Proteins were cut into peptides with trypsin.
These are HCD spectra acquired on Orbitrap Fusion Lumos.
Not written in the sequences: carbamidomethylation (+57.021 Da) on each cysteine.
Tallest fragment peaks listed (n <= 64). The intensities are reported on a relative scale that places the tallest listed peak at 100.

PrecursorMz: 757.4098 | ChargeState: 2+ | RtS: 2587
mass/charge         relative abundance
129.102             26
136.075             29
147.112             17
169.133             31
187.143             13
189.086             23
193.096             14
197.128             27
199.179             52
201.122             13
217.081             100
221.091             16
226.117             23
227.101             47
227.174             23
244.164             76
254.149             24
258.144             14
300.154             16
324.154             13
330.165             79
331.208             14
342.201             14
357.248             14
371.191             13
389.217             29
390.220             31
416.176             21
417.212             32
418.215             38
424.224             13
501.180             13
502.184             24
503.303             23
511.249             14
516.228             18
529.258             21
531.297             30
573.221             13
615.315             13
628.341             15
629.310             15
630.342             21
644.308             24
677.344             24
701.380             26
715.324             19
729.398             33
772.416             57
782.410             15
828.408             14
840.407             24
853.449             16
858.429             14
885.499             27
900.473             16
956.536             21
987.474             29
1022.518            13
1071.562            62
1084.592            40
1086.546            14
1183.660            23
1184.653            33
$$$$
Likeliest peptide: SELIDAIAASADLPK, probability 0.99
Intensity explained: 39%; Backbone bonds with an ion: 11 of 14; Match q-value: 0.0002; Precursor neutral mass: 1512.805 Da; Residues whose order the peaks leave open: S1-E2, S10-D12
Assignments:
- y1, 147.11
- y2, 244.16
- y3, 357.25
- y6, 630.34
- y7, 701.38
- y8, 772.42
- y9, 885.50
- y10, 956.54
- y11, 1071.56
- y12, 1184.65
- b2, 217.08
- b3, 330.17
- b6, 629.31
- y1-H2O, 129.10
- a2, 189.09
- int IDA, 300.15
- int LID, 342.20
- int DAIA, 371.19